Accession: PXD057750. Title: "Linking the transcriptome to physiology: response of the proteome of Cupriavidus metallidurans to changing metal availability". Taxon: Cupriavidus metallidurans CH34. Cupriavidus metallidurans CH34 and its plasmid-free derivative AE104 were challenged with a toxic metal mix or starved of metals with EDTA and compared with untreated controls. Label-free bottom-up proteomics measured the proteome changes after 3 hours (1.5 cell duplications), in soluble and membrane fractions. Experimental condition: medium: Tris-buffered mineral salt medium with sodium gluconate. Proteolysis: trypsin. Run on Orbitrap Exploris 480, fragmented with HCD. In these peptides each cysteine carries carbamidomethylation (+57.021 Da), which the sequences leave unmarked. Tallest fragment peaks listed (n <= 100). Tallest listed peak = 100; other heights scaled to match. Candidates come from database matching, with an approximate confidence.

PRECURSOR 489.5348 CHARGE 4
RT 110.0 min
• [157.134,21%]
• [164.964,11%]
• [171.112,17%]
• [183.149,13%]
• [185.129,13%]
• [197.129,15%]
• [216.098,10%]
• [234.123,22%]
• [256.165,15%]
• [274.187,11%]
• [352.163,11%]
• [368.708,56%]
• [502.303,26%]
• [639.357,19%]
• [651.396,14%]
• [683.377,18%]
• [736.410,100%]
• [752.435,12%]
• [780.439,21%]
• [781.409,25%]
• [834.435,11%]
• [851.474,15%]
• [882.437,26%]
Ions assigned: 157.134 = int. LA-CO; 185.129 = int. LA; 256.165 = int. ALA; 274.187 = y2; 368.708 = y6²⁺; 502.303 = y4; 639.357 = y5; 651.396 = b6; 736.410 = y6; 780.439 = b7; 834.435 = b8-NH3; 851.474 = b8
Possible identities:
- VNRPLAEALAALPHVEVR: 90%
Modified residues: none
Theoretical neutral mass: 1954.1112 Da
Bond coverage: 7 of 17
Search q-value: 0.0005
Protein: Glutathione-regulated potassium-efflux system ancillary protein KefF (Modular protein) (Rmet_3377, Q1LHX7)
Residues: 43-60
Organism: Cupriavidus metallidurans
Measured neutral mass: 1954.110 Da
Residues whose order the peaks leave open: V1-A6, L9-L12, V15-E16, V17-R18